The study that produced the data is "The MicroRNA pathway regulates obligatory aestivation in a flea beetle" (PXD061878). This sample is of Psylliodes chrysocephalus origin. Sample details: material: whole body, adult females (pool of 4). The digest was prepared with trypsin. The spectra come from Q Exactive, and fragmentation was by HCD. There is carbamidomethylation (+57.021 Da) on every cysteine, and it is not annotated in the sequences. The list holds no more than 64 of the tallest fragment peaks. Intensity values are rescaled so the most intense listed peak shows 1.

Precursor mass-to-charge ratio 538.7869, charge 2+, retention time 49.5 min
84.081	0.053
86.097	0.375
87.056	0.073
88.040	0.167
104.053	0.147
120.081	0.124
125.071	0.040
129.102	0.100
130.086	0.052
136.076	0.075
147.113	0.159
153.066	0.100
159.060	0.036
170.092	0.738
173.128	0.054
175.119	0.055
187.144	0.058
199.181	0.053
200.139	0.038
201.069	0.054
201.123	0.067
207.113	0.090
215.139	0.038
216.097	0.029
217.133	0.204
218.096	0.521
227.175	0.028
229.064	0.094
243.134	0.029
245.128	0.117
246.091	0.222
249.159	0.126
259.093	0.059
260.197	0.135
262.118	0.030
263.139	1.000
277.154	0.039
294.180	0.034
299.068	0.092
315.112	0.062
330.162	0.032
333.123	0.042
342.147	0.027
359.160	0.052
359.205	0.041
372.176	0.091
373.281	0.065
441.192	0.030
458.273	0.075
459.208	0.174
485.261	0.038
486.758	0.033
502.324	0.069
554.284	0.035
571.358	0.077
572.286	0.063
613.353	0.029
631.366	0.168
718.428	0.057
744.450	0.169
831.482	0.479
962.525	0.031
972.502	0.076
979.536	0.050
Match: NMSIEEILK
Chance of being right: 99%
Competing matches: n/a
Mods: none; Molecular formula: C46H81N11O16S; Precursor error: +0.8 ppm; Backbone bonds with an ion: 8 of 8; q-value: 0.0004; Taxon: Psylliodes chrysocephalus; Observed mass: 1075.559 Da; Stretches of unproven order: none
Ion assignments:
84.081	0.053 "imm(K-NH3)"
86.097	0.375 "imm(L/I)"
87.056	0.073 "a1+"
88.040	0.167 "unknown"
104.053	0.147 "imm(M)"
120.081	0.124 "unknown"
125.071	0.040 "unknown"
129.102	0.100 "y1-H2O+"
130.086	0.052 "y1-NH3+"
136.076	0.075 "unknown"
147.113	0.159 "y1+"
153.066	0.100 "unknown"
159.060	0.036 "unknown"
170.092	0.738 "unknown"
173.128	0.054 "unknown"
175.119	0.055 "unknown"
187.144	0.058 "unknown"
199.181	0.053 "unknown"
200.139	0.038 "unknown"
201.069	0.054 "unknown"
201.123	0.067 "unknown"
207.113	0.090 "unknown"
215.139	0.038 "unknown"
216.097	0.029 "unknown"
217.133	0.204 "unknown"
218.096	0.521 "a2+"
227.175	0.028 "unknown"
229.064	0.094 "b2-NH3+"
243.134	0.029 "unknown"
245.128	0.117 "unknown"
246.091	0.222 "b2+"
249.159	0.126 "unknown"
259.093	0.059 "unknown"
260.197	0.135 "y2+"
262.118	0.030 "unknown"
263.139	1.000 "unknown"
277.154	0.039 "unknown"
294.180	0.034 "unknown"
299.068	0.092 "unknown"
315.112	0.062 "b3-H2O+"
330.162	0.032 "unknown"
333.123	0.042 "b3+"
342.147	0.027 "unknown"
359.160	0.052 "unknown"
359.205	0.041 "unknown"
372.176	0.091 "int(IEE)"
373.281	0.065 "y3+"
441.192	0.030 "unknown"
458.273	0.075 "unknown"
459.208	0.174 "int(SIEE)"
485.261	0.038 "int(IEEI)"
486.758	0.033 "unknown"
502.324	0.069 "y4+"
554.284	0.035 "unknown"
571.358	0.077 "unknown"
572.286	0.063 "unknown"
613.353	0.029 "y5-H2O+"
631.366	0.168 "y5+"
718.428	0.057 "unknown"
744.450	0.169 "y6+"
831.482	0.479 "y7+"
962.525	0.031 "y8+"
972.502	0.076 "unknown"
979.536	0.050 "unknown"